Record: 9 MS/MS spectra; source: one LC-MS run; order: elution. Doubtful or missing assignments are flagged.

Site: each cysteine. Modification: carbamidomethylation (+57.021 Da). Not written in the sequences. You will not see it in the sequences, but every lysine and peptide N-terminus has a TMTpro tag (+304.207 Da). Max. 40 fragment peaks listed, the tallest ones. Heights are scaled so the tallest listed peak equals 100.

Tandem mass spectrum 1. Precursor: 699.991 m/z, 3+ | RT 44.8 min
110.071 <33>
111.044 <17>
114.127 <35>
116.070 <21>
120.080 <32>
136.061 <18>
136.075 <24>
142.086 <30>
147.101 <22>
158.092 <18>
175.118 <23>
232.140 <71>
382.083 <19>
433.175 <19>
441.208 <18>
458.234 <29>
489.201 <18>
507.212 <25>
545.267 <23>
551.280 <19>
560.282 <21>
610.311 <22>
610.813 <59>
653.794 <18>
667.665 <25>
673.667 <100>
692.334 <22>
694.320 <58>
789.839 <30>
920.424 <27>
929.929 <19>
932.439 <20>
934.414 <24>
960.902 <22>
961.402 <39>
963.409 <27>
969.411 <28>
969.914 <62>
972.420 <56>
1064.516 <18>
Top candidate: SEY[Phospho]DRGVNTFSPEGR
Match probability: 85%
Other candidates: none
Formula: C80[13C]7H134N23[15N]2O33P; Calculated mass: 2096.9489 Da; Cleavages seen: 6 of 14
Assignments:
110.071 <33> [?]
111.044 <17> [?]
114.127 <35> [?]
116.070 <21> [?]
120.080 <32> [imm F]
136.061 <18> [?]
136.075 <24> [imm Y]
142.086 <30> [?]
147.101 <22> [?]
158.092 <18> [y1-NH3]
175.118 <23> [y1]
232.140 <71> [y2]
382.083 <19> [?]
433.175 <19> [?]
441.208 <18> [y4-NH3]
458.234 <29> [y4]
489.201 <18> [?]
507.212 <25> [?]
545.267 <23> [y5]
551.280 <19> [?]
560.282 <21> [?]
610.311 <22> [y11++]
610.813 <59> [?]
653.794 <18> [?]
667.665 <25> [?]
673.667 <100> [?]
692.334 <22> [y6]
694.320 <58> [?]
789.839 <30> [?]
920.424 <27> [?]
929.929 <19> [?]
932.439 <20> [?]
934.414 <24> [?]
960.902 <22> [?]
961.402 <39> [?]
963.409 <27> [?]
969.411 <28> [?]
969.914 <62> [?]
972.420 <56> [?]
1064.516 <18> [?]

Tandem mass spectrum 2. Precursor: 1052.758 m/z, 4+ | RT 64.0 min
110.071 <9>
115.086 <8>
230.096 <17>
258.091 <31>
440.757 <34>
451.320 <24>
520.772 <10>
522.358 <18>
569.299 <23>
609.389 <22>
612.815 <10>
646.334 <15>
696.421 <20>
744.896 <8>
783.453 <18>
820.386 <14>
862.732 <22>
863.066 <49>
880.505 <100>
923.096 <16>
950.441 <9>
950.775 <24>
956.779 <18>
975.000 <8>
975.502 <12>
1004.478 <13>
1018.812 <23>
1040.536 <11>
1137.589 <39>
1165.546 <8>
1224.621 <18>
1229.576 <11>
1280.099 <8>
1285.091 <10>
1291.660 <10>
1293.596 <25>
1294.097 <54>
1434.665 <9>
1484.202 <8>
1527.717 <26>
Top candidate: YRPENTPEPVSTSVSHY[Phospho]GAEPTTVSPCPSSSAK
Match probability: 65%
Other candidates: none
Assignments:
110.071 <9> [imm H]
115.086 <8> [?]
230.096 <17> [internal PC-CO]
258.091 <31> [internal PC]
440.757 <34> [y6++]
451.320 <24> [y1]
520.772 <10> [y7++]
522.358 <18> [y2]
569.299 <23> [y8++]
609.389 <22> [y3]
612.815 <10> [y9++]
646.334 <15> [b8++]
696.421 <20> [y4]
744.896 <8> [?]
783.453 <18> [y5]
820.386 <14> [?]
862.732 <22> [b20+++]
863.066 <49> [b20+++ iso1]
880.505 <100> [y6]
923.096 <16> [?]
950.441 <9> [?]
950.775 <24> [?]
956.779 <18> [?]
975.000 <8> [b15++]
975.502 <12> [b15++ iso1]
1004.478 <13> [?]
1018.812 <23> [?]
1040.536 <11> [y7]
1137.589 <39> [y8]
1165.546 <8> [?]
1224.621 <18> [y9]
1229.576 <11> [?]
1280.099 <8> [?]
1285.091 <10> [b20-NH3++]
1291.660 <10> [b8]
1293.596 <25> [b20++]
1294.097 <54> [b20++ iso1]
1434.665 <9> [b23-NH3++]
1484.202 <8> [b24-NH3++]
1527.717 <26> [b25-NH3++]

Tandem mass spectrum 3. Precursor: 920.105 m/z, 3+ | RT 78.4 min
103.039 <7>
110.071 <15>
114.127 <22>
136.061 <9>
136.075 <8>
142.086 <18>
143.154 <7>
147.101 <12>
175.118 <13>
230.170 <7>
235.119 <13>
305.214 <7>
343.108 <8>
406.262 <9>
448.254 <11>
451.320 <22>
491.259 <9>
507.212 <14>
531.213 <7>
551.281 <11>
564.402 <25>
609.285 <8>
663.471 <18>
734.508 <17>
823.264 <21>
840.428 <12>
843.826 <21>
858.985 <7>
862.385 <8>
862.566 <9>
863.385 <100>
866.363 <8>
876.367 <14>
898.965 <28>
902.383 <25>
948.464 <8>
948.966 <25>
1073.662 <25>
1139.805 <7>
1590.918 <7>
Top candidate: TY[Phospho]VDPHTY[Phospho]EDPNQAVLK
Match probability: 90%
Other candidates: TY[Phospho]VDPHT[Phospho]YEDPNQAVLK, probability 5%
Formula: C105[13C]14H184N24[15N]4O42P2; Calculated mass: 2757.2949 Da; Cleavages seen: 8 of 16
Assignments, taking the likeliest candidate:
103.039 <7> [?]
110.071 <15> [imm H]
114.127 <22> [?]
136.061 <9> [?]
136.075 <8> [imm Y]
142.086 <18> [?]
143.154 <7> [?]
147.101 <12> [?]
175.118 <13> [?]
230.170 <7> [?]
235.119 <13> [internal PH]
305.214 <7> [cleaved tag]
343.108 <8> [?]
406.262 <9> [b1]
448.254 <11> [?]
451.320 <22> [y1]
491.259 <9> [?]
507.212 <14> [?]
531.213 <7> [?]
551.281 <11> [?]
564.402 <25> [y2]
609.285 <8> [?]
663.471 <18> [y3]
734.508 <17> [y4]
823.264 <21> [internal PHTY[Phospho]ED]
840.428 <12> [?]
843.826 <21> [?]
858.985 <7> [?]
862.385 <8> [?]
862.566 <9> [y5]
863.385 <100> [b4]
866.363 <8> [?]
876.367 <14> [?]
898.965 <28> [?]
902.383 <25> [?]
948.464 <8> [y13++]
948.966 <25> [?]
1073.662 <25> [y7]
1139.805 <7> [?]
1590.918 <7> [?]

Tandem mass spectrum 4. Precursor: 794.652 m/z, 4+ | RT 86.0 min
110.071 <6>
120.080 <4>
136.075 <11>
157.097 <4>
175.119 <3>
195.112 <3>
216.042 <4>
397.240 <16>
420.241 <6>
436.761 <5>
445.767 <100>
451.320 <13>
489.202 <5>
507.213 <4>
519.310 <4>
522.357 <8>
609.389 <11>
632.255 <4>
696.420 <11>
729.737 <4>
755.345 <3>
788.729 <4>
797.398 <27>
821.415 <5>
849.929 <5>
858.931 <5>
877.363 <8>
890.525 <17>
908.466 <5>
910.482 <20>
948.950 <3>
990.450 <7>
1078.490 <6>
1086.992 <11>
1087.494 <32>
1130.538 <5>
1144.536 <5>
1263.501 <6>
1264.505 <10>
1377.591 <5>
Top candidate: DVY[Phospho]DIPPSHTTQGVYDIPPSSAK
Match probability: 75%
Other candidates: DVYDIPPSHTTQGVY[Phospho]DIPPSSAK, probability 15%
Assignments, taking the likeliest candidate:
110.071 <6> [imm H]
120.080 <4> [?]
136.075 <11> [imm Y]
157.097 <4> [internal GV]
175.119 <3> [?]
195.112 <3> [internal PP]
216.042 <4> [imm Y(ph)]
397.240 <16> [y5++]
420.241 <6> [b1]
436.761 <5> [y6-H2O++]
445.767 <100> [y6++]
451.320 <13> [y1]
489.202 <5> [?]
507.213 <4> [?]
519.310 <4> [b2]
522.357 <8> [y2]
609.389 <11> [y3]
632.255 <4> [?]
696.420 <11> [y4]
729.737 <4> [?]
755.345 <3> [b10++]
788.729 <4> [?]
797.398 <27> [?]
821.415 <5> [?]
849.929 <5> [?]
858.931 <5> [?]
877.363 <8> [b4]
890.525 <17> [y6]
908.466 <5> [?]
910.482 <20> [?]
948.950 <3> [?]
990.450 <7> [b5]
1078.490 <6> [b16-NH3++]
1086.992 <11> [b16++]
1087.494 <32> [b6]
1130.538 <5> [?]
1144.536 <5> [?]
1263.501 <6> [?]
1264.505 <10> [?]
1377.591 <5> [?]

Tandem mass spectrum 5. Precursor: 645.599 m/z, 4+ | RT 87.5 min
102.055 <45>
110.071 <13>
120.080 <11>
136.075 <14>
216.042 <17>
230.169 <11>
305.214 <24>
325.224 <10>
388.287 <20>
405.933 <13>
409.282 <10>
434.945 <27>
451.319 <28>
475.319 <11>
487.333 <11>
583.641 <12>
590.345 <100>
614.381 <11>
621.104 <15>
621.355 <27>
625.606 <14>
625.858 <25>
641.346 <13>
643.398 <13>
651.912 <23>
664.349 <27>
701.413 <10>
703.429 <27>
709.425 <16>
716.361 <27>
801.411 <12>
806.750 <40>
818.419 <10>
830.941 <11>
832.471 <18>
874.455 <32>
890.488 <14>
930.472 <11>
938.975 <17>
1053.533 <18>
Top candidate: GLDIESY[Phospho]DSLERPLRK
Match probability: 99%
Other candidates: none
Formula: C98[13C]14H186N25[15N]4O37P; Calculated mass: 2578.3653 Da; Cleavages seen: 11 of 15
Assignments:
102.055 <45> [imm E]
110.071 <13> [?]
120.080 <11> [?]
136.075 <14> [imm Y]
216.042 <17> [imm Y(ph)]
230.169 <11> [?]
305.214 <24> [cleaved tag]
325.224 <10> [y5+++]
388.287 <20> [?]
405.933 <13> [y7+++]
409.282 <10> [y4++]
434.945 <27> [y8+++]
451.319 <28> [y1]
475.319 <11> [b2]
487.333 <11> [y5++]
583.641 <12> [?]
590.345 <100> [b3]
614.381 <11> [?]
621.104 <15> [prec-H3PO4++++]
621.355 <27> [prec-H3PO4++++ iso1]
625.606 <14> [?]
625.858 <25> [?]
641.346 <13> [prec-NH3++++]
643.398 <13> [y8-NH3++]
651.912 <23> [y8++]
664.349 <27> [?]
701.413 <10> [?]
703.429 <27> [b4]
709.425 <16> [y9++]
716.361 <27> [?]
801.411 <12> [?]
806.750 <40> [?]
818.419 <10> [?]
830.941 <11> [y10++]
832.471 <18> [b5]
874.455 <32> [y11++]
890.488 <14> [?]
930.472 <11> [?]
938.975 <17> [y12++]
1053.533 <18> [?]

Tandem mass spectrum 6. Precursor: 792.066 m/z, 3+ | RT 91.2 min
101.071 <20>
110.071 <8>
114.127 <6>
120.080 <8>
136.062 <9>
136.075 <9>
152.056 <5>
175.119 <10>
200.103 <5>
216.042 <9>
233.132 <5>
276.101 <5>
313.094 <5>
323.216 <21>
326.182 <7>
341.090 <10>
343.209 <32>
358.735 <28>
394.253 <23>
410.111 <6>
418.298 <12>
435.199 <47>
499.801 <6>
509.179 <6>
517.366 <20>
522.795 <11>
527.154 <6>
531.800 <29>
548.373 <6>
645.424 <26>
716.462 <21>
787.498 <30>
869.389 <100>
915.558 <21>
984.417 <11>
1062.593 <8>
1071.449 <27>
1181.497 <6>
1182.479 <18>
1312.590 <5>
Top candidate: LVQAAQM[Oxidation]LQSDPY[Phospho]SVPAR
Match probability: 99%
Other candidates: none
Formula: C94[13C]7H166N25[15N]2O34PS; Calculated mass: 2373.1724 Da; Cleavages seen: 12 of 17
Assignments:
101.071 <20> [imm Q]
110.071 <8> [?]
114.127 <6> [?]
120.080 <8> [?]
136.062 <9> [?]
136.075 <9> [imm Y]
152.056 <5> [?]
175.119 <10> [y1]
200.103 <5> [internal QA]
216.042 <9> [imm Y(ph)]
233.132 <5> [?]
276.101 <5> [internal QM[Oxidation]]
313.094 <5> [internal PY[Phospho]-CO]
323.216 <21> [?]
326.182 <7> [y3-NH3]
341.090 <10> [internal PY[Phospho]]
343.209 <32> [y3]
358.735 <28> [?]
394.253 <23> [?]
410.111 <6> [?]
418.298 <12> [b1]
435.199 <47> [y7++]
499.801 <6> [?]
509.179 <6> [?]
517.366 <20> [b2]
522.795 <11> [?]
527.154 <6> [?]
531.800 <29> [?]
548.373 <6> [?]
645.424 <26> [b3]
716.462 <21> [b4]
787.498 <30> [b5]
869.389 <100> [y7]
915.558 <21> [b6]
984.417 <11> [y8]
1062.593 <8> [b7]
1071.449 <27> [y9]
1181.497 <6> [y10-H2O]
1182.479 <18> [y10-NH3]
1312.590 <5> [y11]

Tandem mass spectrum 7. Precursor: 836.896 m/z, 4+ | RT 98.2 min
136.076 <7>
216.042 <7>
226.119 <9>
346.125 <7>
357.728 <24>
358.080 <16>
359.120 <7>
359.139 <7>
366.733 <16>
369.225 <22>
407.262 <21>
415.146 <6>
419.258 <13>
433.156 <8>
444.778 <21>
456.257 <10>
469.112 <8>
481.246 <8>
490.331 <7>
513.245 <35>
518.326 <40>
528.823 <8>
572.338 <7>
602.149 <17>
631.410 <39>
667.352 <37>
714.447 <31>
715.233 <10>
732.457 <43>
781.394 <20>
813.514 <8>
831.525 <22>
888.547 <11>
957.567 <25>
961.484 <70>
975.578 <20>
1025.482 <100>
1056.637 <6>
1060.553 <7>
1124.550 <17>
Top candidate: NVLTVGSVS[Phospho]SEELDENYVPM[Oxidation]NPNSPPR
Match probability: 35%
Other candidates: NVLTVGSVSSEELDENY[Phospho]VPM[Oxidation]NPNSPPR, probability 30%; NVLTVGS[Phospho]VSSEELDENYVPM[Oxidation]NPNSPPR, probability 15%; NVLTVGSVSS[Phospho]EELDENYVPM[Oxidation]NPNSPPR, probability 15%
Assignments, taking the likeliest candidate:
136.076 <7> [imm Y]
216.042 <7> [?]
226.119 <9> [?]
346.125 <7> [internal SEE]
357.728 <24> [?]
358.080 <16> [?]
359.120 <7> [internal DEN]
359.139 <7> [internal PM[Oxidation]N]
366.733 <16> [?]
369.225 <22> [y3]
407.262 <21> [?]
415.146 <6> [?]
419.258 <13> [b1]
433.156 <8> [?]
444.778 <21> [?]
456.257 <10> [y4]
469.112 <8> [?]
481.246 <8> [y9-CH4SO++]
490.331 <7> [a2]
513.245 <35> [y9++]
518.326 <40> [b2]
528.823 <8> [?]
572.338 <7> [?]
602.149 <17> [?]
631.410 <39> [b3]
667.352 <37> [y6]
714.447 <31> [b4-H2O]
715.233 <10> [?]
732.457 <43> [b4]
781.394 <20> [y7]
813.514 <8> [b5-H2O]
831.525 <22> [b5]
888.547 <11> [b6]
957.567 <25> [b7-H2O]
961.484 <70> [y9-CH4SO]
975.578 <20> [b7]
1025.482 <100> [y9]
1056.637 <6> [b8-H2O]
1060.553 <7> [y10-CH4SO]
1124.550 <17> [y10]

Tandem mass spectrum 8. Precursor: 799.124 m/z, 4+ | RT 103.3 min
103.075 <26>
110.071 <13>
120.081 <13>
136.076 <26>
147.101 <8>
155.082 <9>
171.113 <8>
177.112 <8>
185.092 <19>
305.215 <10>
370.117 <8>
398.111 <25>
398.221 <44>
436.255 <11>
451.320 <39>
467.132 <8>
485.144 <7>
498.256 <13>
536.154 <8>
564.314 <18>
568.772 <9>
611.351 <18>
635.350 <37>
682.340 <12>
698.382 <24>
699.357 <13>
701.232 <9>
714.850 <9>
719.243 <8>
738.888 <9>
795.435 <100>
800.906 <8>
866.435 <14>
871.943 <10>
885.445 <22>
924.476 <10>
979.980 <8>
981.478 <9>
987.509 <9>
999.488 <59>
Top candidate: MQAYSNPGY[Phospho]SSFPSPTGLEPSCK
Match probability: 75%
Other candidates: MQAYSNPGYS[Phospho]SFPSPTGLEPSCK, probability 10%; MQAYSNPGYSS[Phospho]FPSPTGLEPSCK, probability 10%; MQAYSNPGYSSFPS[Phospho]PTGLEPSCK, probability 5%
Assignments, taking the likeliest candidate:
103.075 <26> [?]
110.071 <13> [?]
120.081 <13> [imm F]
136.076 <26> [imm Y]
147.101 <8> [?]
155.082 <9> [internal PG]
171.113 <8> [internal GL]
177.112 <8> [?]
185.092 <19> [internal PS]
305.215 <10> [cleaved tag]
370.117 <8> [?]
398.111 <25> [internal PGY[Phospho]]
398.221 <44> [y4++]
436.255 <11> [b1]
451.320 <39> [y1]
467.132 <8> [?]
485.144 <7> [internal PGY[Phospho]S]
498.256 <13> [internal PTGLE]
536.154 <8> [?]
564.314 <18> [b2]
568.772 <9> [?]
611.351 <18> [y2]
635.350 <37> [b3]
682.340 <12> [?]
698.382 <24> [y3]
699.357 <13> [?]
701.232 <9> [?]
714.850 <9> [?]
719.243 <8> [internal PGY[Phospho]SSF]
738.888 <9> [y11++]
795.435 <100> [y4]
800.906 <8> [?]
866.435 <14> [?]
871.943 <10> [?]
885.445 <22> [b5]
924.476 <10> [y5]
979.980 <8> [?]
981.478 <9> [b6-H2O]
987.509 <9> [?]
999.488 <59> [b6]

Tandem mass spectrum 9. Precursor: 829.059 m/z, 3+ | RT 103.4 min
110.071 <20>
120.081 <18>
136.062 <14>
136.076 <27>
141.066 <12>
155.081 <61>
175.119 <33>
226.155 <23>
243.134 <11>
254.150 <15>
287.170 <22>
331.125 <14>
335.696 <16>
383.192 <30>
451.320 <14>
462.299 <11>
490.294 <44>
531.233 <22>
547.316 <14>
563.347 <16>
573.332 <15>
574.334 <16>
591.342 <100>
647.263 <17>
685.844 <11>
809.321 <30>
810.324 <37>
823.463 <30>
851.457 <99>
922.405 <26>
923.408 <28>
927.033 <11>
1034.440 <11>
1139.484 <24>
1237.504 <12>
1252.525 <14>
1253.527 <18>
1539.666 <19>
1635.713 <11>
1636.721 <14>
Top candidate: GQTPYPGVENSEIYDY[Phospho]LR
Match probability: 90%
Other candidates: none
Formula: C102[13C]7H163N24[15N]2O38P; Calculated mass: 2484.1535 Da; Cleavages seen: 8 of 17
Assignments:
110.071 <20> [?]
120.081 <18> [?]
136.062 <14> [?]
136.076 <27> [imm Y]
141.066 <12> [?]
155.081 <61> [internal PG]
175.119 <33> [y1]
226.155 <23> [?]
243.134 <11> [internal EI]
254.150 <15> [internal PGV]
287.170 <22> [?]
331.125 <14> [internal ENS]
335.696 <16> [?]
383.192 <30> [internal PGVE]
451.320 <14> [?]
462.299 <11> [a2]
490.294 <44> [b2]
531.233 <22> [y3]
547.316 <14> [?]
563.347 <16> [a3]
573.332 <15> [b3-H2O]
574.334 <16> [?]
591.342 <100> [b3]
647.263 <17> [?]
685.844 <11> [?]
809.321 <30> [y5]
810.324 <37> [?]
823.463 <30> [a5]
851.457 <99> [b5]
922.405 <26> [y6]
923.408 <28> [y6 iso1]
927.033 <11> [?]
1034.440 <11> [?]
1139.484 <24> [?]
1237.504 <12> [?]
1252.525 <14> [y9]
1253.527 <18> [y9 iso1]
1539.666 <19> [?]
1635.713 <11> [?]
1636.721 <14> [?]

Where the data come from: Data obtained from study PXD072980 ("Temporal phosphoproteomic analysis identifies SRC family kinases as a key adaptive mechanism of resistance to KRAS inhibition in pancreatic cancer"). Sample organism: Homo sapiens. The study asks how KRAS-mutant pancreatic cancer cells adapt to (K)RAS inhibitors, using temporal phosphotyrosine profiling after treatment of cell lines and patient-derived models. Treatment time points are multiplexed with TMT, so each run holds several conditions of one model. Sample details: material: pancreatic cancer cells. Proteolysis was carried out with trypsin. Mass spectrometer Orbitrap Exploris 480, fragmentation HCD.